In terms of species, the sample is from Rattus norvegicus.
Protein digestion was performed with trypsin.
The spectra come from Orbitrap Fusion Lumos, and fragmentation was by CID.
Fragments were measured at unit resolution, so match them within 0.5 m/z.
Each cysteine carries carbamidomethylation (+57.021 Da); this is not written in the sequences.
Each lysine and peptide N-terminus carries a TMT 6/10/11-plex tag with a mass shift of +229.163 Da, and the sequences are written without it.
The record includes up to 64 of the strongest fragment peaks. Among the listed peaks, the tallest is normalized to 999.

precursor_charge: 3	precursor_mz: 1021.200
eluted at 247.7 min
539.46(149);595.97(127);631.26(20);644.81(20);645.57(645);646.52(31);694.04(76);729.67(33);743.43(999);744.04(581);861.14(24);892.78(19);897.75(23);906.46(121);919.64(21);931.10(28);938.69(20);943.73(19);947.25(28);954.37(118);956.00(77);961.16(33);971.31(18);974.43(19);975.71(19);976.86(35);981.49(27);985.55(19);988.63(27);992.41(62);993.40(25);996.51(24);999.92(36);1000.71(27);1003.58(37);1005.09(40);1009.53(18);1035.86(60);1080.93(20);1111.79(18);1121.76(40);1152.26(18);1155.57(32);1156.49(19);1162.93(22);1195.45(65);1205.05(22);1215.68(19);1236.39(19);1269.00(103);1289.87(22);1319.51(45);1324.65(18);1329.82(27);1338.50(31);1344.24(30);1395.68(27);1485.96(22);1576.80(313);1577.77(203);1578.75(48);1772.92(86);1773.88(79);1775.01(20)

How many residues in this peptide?
23 residues.

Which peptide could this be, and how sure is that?
VEKFDLVPVPPNLYGDFFTGDAY (99%)

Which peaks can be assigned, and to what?
b9²⁺: 743.43
b7²⁺: 645.57
y14: 1576.80
y14 13C: 1577.77
b5²⁺: 539.46
b6²⁺: 595.97
b13²⁺: 954.37
b18²⁺: 1269.00
y16: 1772.92
y16 13C: 1773.88
b8²⁺: 694.04
b17²⁺: 1195.45
y9: 992.41
b14²⁺: 1035.86
b19²⁺: 1319.51
b16²⁺: 1121.76
y10: 1155.57
y9 13C: 993.40
b12²⁺: 897.75
b7: 1289.87
b9: 1485.96
y10 13C: 1156.49

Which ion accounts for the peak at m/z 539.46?
That's b5²⁺ at m/z 539.46, in other words the first 5 residues (VEKFD), charge 2+.

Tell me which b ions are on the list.
b5, b6, b7, b8, b9, b12, b13, b14, b16, b17, b18 and b19.

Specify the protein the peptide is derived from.
Gelsolin (Gsn, Q68FP1), residues 71 to 93 (shared; other genes: 1).